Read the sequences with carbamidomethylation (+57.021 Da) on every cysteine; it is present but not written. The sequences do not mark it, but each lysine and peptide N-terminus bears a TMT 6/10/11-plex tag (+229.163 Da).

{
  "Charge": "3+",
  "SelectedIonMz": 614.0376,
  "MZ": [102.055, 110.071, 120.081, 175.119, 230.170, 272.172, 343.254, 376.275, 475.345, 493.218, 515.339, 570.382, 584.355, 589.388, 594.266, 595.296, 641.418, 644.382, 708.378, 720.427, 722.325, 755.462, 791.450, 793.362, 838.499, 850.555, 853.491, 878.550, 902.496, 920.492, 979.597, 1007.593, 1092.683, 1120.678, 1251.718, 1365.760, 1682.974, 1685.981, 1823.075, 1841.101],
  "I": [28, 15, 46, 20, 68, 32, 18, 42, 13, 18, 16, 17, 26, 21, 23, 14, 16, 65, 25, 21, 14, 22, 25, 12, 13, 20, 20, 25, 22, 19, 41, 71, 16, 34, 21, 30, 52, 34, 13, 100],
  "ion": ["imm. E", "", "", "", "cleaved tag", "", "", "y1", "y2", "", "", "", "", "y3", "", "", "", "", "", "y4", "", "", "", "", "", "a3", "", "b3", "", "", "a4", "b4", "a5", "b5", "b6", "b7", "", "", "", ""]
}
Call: KYQELMNVK [0.99]
Modified residues: only the fixed ones
Formula: C75[13C]12H145N16[15N]3O21S
Monoisotopic mass: 1839.0897 Da
Error: +0.7 ppm
Matched intensity: 39%
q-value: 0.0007
Protein match: Keratin, type II cytoskeletal 80 (KRT80, Q6KB66)
Residues: 365-373
Precursor neutral mass: 1839.091 Da
Residues whose order the peaks leave open: K1-Q3

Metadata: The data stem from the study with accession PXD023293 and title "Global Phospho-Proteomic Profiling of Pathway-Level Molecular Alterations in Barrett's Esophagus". Material from Homo sapiens was analysed. Peptides were generated by digestion with trypsin. Mass spectrometer used: Q Exactive HF-X. Peaks come from MaxQuant's processed lists, in which most multiply charged fragments are given as 1+.